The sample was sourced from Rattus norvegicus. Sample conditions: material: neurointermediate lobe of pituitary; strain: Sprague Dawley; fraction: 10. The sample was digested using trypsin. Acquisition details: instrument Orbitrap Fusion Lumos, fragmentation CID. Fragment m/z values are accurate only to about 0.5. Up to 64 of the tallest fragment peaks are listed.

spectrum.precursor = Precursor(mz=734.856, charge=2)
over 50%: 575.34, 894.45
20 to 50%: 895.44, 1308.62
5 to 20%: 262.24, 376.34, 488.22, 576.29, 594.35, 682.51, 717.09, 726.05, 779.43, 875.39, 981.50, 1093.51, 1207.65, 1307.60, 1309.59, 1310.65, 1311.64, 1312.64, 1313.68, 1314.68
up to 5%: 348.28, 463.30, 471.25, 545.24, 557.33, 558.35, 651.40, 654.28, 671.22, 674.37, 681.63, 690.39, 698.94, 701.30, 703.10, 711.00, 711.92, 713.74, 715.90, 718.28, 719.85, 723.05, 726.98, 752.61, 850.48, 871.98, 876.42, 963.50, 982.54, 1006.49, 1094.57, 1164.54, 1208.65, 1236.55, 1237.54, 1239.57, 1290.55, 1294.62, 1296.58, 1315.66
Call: [TMTpro]-ASMGQDSPESR
Posterior probability: 0.99
Mods: a TMTpro tag on the N-terminus | Molecular formula: C52[13C]7H98N16[15N]2O23S | Calculated mass: 1467.6948 Da | Intensity explained: 64% | Backbone bonds with an ion: 9 of 10 | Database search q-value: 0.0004 | From protein: Plexin domain containing 2 (Plxdc2, A0ABK0LUU7) | Neutral mass: 1467.697 Da
Marked peaks: 262.24 y2, 348.28 a1, 376.34 b1, 463.30 b2, 471.25 y4-NH3, 488.22 y4, 557.33 y5-H2O, 575.34 y5, 594.35 b3, 651.40 b4, 690.39 y6, 726.05 p-H2O^2+, 779.43 b5, 875.39 y8, 894.45 b6, 895.44 b6 M+1, 963.50 b7-H2O, 981.50 b7, 982.54 b7 M+1, 1006.49 y9, 1093.51 y10, 1094.57 y10 M+1, 1207.65 b9, 1208.65 b9 M+1, 1294.62 b10